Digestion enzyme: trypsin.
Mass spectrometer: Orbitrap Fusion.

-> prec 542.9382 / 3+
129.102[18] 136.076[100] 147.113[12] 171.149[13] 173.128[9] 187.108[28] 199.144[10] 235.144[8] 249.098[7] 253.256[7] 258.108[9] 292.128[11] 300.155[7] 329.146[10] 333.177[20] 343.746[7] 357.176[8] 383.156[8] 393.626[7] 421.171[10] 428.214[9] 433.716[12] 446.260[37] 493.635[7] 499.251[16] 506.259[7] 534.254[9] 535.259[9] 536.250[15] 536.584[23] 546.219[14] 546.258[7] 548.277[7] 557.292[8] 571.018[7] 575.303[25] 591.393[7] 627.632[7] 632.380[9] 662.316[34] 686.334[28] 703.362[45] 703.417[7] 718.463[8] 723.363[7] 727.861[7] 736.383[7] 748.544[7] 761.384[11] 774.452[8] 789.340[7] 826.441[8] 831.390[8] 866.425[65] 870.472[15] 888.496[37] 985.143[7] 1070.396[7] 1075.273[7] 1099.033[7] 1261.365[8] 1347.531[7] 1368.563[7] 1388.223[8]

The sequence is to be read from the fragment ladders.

Since the precursor at m/z 542.9382 has charge 3+, its neutral mass is 1625.793 Da.

y ions read from the C-terminal end; the starting point is water plus a proton (19.018):
y1 147.113: +128.095 = K
y ion 333.177: +186.064 = maybe W, or A + D, or E + G; order not shown
y ion 446.260: +113.083 = L/I
y ion 575.303: +129.043 = E
y ion 703.362: +128.059 = Q
y ion 866.425: +163.063 = Y
Final y -> MH+: 760.38 = residues not identified by this step

b ions: N-terminus first, starting mass one proton (1.007):
b ion 357.176: +356.169 = residues not identified by this step
b ion 428.214: +71.038 = A
b ion 499.251: +71.037 = A
b ion 662.316: +163.065 = Y
b ion 761.384: +99.068 = V

Combined: (356.169 Da)AAYVYQEL(186.064 Da)K. These steps give only the mass of each gap. Read L as L or I.

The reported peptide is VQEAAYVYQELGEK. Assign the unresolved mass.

356.169 = VQE (calculated 356.170)
186.064 = GE (calculated 186.064)
Total: 1625.794 Da calculated, 1625.793 Da from the precursor.

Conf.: confident
Fragment ions: 147.11 y1; 333.18 y3; 446.26 y4; 575.30 y5; 703.36 y6; 866.43 y7; 433.72 y7²⁺; 357.18 b3; 428.21 b4; 499.25 b5; 662.32 b6; 761.38 b7; 129.10 y1-H2O; 557.29 y5-H2O; 686.33 y6-NH3; 258.11 internal QE; 292.13 internal YQ; 300.16 internal ELG; 329.15 internal QEA; 421.17 internal YQE; 534.25 internal YQEL; 136.08 immonium Y